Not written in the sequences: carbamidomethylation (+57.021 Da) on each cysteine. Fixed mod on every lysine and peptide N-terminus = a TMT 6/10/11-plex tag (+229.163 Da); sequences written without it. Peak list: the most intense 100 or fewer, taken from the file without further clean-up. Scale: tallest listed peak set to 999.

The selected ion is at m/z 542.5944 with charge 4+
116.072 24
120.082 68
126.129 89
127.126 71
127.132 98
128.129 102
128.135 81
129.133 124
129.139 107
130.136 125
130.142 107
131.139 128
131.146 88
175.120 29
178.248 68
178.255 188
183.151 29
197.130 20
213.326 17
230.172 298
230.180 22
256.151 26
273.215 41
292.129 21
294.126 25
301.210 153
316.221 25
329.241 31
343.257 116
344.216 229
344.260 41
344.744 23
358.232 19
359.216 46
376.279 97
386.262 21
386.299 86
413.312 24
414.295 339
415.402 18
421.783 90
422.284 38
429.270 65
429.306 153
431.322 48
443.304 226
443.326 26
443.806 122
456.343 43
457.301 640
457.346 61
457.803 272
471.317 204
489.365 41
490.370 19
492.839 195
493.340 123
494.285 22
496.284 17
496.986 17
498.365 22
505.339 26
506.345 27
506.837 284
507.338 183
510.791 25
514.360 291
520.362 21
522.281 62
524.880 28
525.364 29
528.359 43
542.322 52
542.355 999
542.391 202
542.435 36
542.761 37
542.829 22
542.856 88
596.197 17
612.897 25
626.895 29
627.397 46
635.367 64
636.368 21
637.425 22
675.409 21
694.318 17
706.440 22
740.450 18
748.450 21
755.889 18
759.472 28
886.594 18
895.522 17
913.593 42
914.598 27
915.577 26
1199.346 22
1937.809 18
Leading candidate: EYIIFKPLSELK
Estimated probability: 90%
Chemical formula: C96[13C]12H174N17[15N]3O25; Error: +9.8 ppm; Explained intensity: 25%; Bonds covered: 8 of 11; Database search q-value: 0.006; Source protein: DUF169 domain-containing protein (Dhaf_2252, B8FSS2); Position in protein: 116-127; Organism: Desulfitobacterium hafniense; Observed mass: 2166.348 Da; Residues whose order the peaks leave open: P7-E10
Ion assignments: y1 at 376.279, y2 at 489.365, y6 at 915.577, b1 at 359.216, b2 at 522.281, b3 at 635.367, b4 at 748.450, b5 at 895.522, b6^2+ at 626.895, y4-18^2+ at 344.216, a2 at 494.285, imm. F at 120.082, intact tag at 230.172, reporter ion at 126.129, reporter ion at 127.126, reporter ion at 127.132, reporter ion at 128.129, reporter ion at 128.135, reporter ion at 129.133, reporter ion at 129.139, reporter ion at 130.136, reporter ion at 130.142, reporter ion at 131.139, reporter ion at 131.146, y2 isotope at 490.370, b3 isotope at 636.368

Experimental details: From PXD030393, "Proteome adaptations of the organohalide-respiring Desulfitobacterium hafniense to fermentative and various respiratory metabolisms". Organism: Desulfitobacterium hafniense DCB-2. Conditions of this sample: strain: DCB-2; material: cells; extract: OFF-Gel peptide fraction; fraction: 07. Digestion: trypsin. Acquisition: HCD on Orbitrap Fusion Lumos.